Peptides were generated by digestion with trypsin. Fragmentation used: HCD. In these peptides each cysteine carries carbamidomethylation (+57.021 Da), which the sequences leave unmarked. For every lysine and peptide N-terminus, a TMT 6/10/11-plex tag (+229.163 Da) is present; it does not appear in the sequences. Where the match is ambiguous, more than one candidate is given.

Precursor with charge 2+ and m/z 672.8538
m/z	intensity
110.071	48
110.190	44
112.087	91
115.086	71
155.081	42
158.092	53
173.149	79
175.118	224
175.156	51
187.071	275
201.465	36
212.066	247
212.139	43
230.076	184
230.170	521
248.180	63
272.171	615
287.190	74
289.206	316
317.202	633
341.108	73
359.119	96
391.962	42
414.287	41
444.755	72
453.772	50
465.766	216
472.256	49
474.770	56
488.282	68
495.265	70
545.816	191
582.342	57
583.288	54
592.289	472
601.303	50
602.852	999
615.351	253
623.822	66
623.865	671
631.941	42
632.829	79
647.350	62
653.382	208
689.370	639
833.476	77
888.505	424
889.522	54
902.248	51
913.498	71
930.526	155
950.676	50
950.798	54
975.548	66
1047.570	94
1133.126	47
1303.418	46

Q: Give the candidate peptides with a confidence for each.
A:
1. SPPAAPRS(+79.97)PR (high)

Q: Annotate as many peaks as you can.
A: 175.118 y1, 272.171 y2, 317.202 b1, 582.342 b4, 653.382 b5, 453.772 b7^2, 158.092 y1-NH3, 833.476 y8-H3PO4, 930.526 y9-H3PO4, 465.766 y9-H3PO4^2, 975.548 b8-H3PO4, 488.282 b8-H3PO4^2, 289.206 a1, 623.865 precursor-H3PO4^2, 112.087 immonium R-NH3, 230.170 intact tag

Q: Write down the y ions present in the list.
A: y1 and y2.